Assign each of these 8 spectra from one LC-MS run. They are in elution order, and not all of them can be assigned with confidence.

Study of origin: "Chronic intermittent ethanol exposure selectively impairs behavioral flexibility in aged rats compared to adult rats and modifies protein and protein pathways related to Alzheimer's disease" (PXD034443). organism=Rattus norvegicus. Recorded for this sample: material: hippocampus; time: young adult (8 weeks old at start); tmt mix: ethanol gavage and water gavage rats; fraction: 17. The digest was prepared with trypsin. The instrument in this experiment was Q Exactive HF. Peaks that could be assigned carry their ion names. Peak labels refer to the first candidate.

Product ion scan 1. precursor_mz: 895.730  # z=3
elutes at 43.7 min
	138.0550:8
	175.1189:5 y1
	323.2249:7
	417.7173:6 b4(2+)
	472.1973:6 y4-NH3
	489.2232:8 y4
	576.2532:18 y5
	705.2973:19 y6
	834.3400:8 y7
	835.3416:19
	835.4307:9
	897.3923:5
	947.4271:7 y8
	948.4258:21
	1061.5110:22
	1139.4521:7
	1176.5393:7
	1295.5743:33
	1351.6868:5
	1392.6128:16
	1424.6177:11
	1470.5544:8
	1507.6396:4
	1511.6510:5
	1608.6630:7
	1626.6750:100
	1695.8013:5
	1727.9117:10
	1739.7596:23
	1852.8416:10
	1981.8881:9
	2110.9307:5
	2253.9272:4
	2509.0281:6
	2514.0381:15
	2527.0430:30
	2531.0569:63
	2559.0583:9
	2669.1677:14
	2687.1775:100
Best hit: [TMTpro]-EREDESEDESDILEESPC[Carbamidomethyl]GR
Match probability: 90%
Mods: a TMTpro tag on the N-terminus and carbamidomethylation on C18 | Intensity explained: 11% | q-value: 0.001

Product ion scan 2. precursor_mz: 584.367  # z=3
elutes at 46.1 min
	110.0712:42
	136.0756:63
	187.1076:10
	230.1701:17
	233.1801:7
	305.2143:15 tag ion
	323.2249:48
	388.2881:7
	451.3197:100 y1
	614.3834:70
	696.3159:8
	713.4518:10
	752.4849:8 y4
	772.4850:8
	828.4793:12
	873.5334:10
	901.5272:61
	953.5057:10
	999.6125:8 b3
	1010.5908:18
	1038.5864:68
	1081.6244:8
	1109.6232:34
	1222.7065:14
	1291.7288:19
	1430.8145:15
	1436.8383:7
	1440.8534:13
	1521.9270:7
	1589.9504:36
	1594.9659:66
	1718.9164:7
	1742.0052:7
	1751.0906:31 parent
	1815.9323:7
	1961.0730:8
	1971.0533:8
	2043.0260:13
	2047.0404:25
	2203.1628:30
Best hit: [TMTpro]-FK[TMTpro]DSTIK[TMTpro]
Match probability: 80%
Could also be: other (20%)

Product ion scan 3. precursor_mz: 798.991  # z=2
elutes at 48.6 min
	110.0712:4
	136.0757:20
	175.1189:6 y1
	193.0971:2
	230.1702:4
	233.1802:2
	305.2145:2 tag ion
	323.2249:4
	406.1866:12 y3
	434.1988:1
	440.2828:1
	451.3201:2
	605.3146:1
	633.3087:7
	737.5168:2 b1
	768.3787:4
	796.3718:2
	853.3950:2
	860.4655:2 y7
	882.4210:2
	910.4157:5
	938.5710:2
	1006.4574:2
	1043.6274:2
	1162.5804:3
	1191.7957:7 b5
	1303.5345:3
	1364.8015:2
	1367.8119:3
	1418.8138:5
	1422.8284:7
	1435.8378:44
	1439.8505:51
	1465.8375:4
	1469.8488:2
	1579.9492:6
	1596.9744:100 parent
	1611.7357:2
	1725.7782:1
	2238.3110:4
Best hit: [TMTpro]-K[TMTpro]LILDC[Carbamidomethyl]AR
Match probability: 90%
Mods: a TMTpro tag on the N-terminus, a TMTpro tag on K1 and carbamidomethylation on C6 | Intensity explained: 39% | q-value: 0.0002

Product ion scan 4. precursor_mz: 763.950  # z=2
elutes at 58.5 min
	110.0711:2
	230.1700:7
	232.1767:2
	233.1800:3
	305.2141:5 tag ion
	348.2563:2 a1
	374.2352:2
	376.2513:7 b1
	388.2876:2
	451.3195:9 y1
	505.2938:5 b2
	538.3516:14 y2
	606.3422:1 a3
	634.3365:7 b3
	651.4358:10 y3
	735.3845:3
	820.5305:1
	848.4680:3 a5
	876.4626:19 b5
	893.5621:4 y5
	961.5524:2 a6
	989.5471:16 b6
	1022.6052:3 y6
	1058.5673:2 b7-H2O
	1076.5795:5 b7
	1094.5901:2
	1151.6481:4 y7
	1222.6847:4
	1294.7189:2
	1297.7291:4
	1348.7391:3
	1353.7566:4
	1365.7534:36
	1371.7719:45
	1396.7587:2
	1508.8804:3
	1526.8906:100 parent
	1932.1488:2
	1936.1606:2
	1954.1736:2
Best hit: [TMTpro]-AEEELLSK[TMTpro]
Match probability: 99%
Mods: a TMTpro tag on the N-terminus and a TMTpro tag on K8 | Intensity explained: 62% | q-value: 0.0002

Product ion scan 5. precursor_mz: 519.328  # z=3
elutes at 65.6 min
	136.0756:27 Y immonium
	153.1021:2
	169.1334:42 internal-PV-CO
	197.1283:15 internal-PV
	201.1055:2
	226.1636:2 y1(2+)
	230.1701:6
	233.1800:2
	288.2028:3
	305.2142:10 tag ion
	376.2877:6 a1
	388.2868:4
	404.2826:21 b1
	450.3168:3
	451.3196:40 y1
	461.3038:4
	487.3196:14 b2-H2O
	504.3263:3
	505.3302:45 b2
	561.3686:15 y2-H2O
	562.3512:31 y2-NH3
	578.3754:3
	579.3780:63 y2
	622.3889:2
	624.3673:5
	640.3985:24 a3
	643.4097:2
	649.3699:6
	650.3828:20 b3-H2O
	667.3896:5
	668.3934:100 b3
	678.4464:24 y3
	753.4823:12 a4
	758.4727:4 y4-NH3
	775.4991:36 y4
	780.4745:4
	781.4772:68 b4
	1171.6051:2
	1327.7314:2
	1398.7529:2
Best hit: [TMTpro]-VTYLPVQK[TMTpro]
Match probability: 99%
Mods: a TMTpro tag on the N-terminus and a TMTpro tag on K8 | Intensity explained: 91% | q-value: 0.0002

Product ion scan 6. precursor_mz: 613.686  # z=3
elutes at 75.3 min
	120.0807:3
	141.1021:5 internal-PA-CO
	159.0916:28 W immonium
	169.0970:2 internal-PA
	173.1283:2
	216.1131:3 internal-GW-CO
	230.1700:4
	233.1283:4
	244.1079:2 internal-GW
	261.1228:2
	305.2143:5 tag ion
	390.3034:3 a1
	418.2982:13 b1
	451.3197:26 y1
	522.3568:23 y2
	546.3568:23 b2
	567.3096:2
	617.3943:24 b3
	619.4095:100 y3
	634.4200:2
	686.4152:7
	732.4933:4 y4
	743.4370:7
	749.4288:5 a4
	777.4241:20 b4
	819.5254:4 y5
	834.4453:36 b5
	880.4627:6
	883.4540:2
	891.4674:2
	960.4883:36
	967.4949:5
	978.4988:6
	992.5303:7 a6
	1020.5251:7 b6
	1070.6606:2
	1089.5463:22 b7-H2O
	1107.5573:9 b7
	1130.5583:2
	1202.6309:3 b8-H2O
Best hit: [TMTpro]-LQAC[Carbamidomethyl]GWSLPAK[TMTpro]
Match probability: 99%
Mods: a TMTpro tag on the N-terminus, carbamidomethylation on C4 and a TMTpro tag on K11 | Intensity explained: 80% | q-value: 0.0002

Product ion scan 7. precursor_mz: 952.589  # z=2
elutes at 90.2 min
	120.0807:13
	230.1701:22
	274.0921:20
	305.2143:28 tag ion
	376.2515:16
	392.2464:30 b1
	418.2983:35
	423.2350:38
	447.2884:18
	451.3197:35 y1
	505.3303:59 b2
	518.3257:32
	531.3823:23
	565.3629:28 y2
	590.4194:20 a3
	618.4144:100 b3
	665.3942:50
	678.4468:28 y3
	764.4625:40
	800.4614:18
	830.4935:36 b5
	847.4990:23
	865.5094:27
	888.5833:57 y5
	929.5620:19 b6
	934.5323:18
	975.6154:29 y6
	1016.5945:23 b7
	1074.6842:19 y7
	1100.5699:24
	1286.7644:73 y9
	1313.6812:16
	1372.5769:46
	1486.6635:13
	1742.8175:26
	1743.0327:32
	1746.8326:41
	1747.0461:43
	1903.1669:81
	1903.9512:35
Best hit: [TMTpro]-SLLPDVSPILNK[TMTpro]
Match probability: 99%
Mods: a TMTpro tag on the N-terminus and a TMTpro tag on K12 | Intensity explained: 44% | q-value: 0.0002

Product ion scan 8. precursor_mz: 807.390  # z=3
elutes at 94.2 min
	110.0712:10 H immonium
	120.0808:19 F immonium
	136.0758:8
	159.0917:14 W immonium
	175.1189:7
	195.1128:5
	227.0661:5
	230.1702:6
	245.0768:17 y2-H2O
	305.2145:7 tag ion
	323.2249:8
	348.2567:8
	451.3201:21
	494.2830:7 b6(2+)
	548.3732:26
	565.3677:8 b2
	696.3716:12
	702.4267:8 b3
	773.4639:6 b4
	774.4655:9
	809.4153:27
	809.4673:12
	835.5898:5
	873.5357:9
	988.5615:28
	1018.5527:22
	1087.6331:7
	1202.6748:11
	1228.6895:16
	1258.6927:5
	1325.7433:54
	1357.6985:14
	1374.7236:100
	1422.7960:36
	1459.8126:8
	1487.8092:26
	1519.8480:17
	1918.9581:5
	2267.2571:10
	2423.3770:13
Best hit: [TMTpro]-LFHAVDVNGDIWEDEIED
Match probability: 60%
Could also be: other (40%)